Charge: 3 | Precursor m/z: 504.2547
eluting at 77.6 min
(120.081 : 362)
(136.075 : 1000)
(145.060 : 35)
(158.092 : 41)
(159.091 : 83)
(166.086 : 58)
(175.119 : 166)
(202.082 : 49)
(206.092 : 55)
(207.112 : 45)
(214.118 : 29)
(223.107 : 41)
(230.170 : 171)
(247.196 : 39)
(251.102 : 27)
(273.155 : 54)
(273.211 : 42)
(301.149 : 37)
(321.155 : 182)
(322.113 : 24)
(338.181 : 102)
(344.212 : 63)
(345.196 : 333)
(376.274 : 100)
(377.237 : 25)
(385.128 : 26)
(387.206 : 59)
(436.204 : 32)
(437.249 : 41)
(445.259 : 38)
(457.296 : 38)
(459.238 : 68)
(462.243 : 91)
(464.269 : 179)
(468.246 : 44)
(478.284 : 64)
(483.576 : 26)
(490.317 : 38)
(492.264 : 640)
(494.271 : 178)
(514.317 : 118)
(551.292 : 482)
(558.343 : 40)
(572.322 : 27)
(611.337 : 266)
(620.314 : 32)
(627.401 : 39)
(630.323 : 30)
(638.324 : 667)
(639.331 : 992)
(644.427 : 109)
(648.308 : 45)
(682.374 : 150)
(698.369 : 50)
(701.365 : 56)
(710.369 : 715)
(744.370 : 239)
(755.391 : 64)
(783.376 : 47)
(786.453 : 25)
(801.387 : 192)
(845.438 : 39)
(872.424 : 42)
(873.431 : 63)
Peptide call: (tmt)-DFFAYSGGVYR
Posterior probability: 99%
Calculated mass: 1509.7455 Da
Explained intensity: 79%
Protein: RE01730p (Swim, Q7JWQ7)
Observed mass: 1509.742 Da
Residues the ladder does not order: none
Fragment matches: 120.081 (immonium F) | 136.075 (immonium Y) | 145.060 (int. SG) | 158.092 (y1-17) | 175.119 (y1) | 202.082 (int. SGG) | 214.118 (int. GGV) | 223.107 (int. YS-28) | 230.170 (tag ion) | 251.102 (int. YS) | 301.149 (int. SGGV) | 321.155 (y2-17) | 338.181 (y2) | 345.196 (b1) | 437.249 (y3) | 464.269 (a2) | 492.264 (b2) | 494.271 (y4) | 551.292 (y5) | 611.337 (a3) | 620.314 (y6-18) | 638.324 (y6) | 639.331 (b3) | 682.374 (a4) | 710.369 (b4) | 783.376 (y7-18) | 801.387 (y7) | 845.438 (a5) | 872.424 (y8) | 873.431 (b5)

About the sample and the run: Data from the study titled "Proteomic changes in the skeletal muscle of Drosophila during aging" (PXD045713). This one is from Drosophila melanogaster. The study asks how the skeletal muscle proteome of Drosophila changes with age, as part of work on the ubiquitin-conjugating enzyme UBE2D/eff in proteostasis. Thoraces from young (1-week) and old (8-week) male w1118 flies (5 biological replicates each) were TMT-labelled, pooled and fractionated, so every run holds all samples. Sample conditions: run type: fraction series; strain: w1118; material: thorax (skeletal muscle), male; mixed conditions: age 1 week and 8 weeks; fraction: 3. The enzyme used for digestion was trypsin. Tandem mass spectra were obtained on Orbitrap Fusion by means of HCD fragmentation.